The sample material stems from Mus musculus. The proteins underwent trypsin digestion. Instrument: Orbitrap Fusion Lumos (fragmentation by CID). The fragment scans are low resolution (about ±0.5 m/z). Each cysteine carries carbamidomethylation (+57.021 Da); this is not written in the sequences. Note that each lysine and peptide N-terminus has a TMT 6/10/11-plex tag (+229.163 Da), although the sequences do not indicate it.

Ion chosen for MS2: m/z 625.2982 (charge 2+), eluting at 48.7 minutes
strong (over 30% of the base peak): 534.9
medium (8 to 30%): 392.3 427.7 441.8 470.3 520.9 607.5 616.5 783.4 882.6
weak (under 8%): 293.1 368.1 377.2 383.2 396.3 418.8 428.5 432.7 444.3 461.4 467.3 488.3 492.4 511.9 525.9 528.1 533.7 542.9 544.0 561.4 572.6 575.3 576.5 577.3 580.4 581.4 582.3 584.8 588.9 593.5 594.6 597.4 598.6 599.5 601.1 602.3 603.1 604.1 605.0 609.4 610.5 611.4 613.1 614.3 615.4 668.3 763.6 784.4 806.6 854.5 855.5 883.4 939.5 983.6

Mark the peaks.
| m/z | ion |
|---|---|
| 368.1 | y3 +GEY |
| 467.3 | y4 +V |
| 444.3 | b2 +VD |
| 581.4 | b3 +H |
| 668.3 | b4 +S |
| 783.4 | b5 +D |
| 392.3 | b5++ |
| 882.6 | b6 +V |
| 441.8 | b6++ |
| 939.5 | b7 +G |
| 470.3 | b7++ |
| 534.9 | b8++ +E |
| 293.1 | y2-H2O |
| 854.5 | a6 |
| 616.5 | precursor-H2O++ |
| 784.4 | b5 13C |
| 883.4 | b6 13C |

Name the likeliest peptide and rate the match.
VDHSDVGEY (confidence 99%)